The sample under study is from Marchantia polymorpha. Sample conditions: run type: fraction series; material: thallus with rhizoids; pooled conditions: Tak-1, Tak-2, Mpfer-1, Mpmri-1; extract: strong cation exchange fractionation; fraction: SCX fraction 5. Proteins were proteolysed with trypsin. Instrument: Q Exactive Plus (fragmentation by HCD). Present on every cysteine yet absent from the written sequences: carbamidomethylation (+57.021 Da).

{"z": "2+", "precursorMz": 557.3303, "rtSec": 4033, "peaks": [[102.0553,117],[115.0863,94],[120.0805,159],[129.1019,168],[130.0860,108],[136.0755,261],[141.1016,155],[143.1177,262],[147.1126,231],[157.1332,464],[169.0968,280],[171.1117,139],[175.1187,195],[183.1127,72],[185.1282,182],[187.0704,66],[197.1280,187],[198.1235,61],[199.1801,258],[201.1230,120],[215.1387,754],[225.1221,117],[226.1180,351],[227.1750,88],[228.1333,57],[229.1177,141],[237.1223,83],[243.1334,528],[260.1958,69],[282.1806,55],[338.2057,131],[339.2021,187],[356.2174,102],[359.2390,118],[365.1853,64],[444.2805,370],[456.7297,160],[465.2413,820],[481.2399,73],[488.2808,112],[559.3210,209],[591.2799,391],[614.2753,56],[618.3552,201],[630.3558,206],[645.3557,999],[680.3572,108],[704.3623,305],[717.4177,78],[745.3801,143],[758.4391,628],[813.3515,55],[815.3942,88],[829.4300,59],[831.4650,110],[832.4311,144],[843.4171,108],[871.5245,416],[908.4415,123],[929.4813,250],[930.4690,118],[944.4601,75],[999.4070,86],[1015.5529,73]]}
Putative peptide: ELLISNPSLK (prob. 75%) or EILISNPSLK (prob. 20%)
These differ only by I and L, which have the same mass.
Peak assignments (top candidate):
102.06 a1
129.10 y1-H2O
130.09 y1-NH3
147.11 y1
215.14 a2
225.12 b2-H2O
243.13 b2
260.20 y2
338.21 b3-H2O
356.22 b3
444.28 y4
645.36 y6
758.44 y7
871.52 y8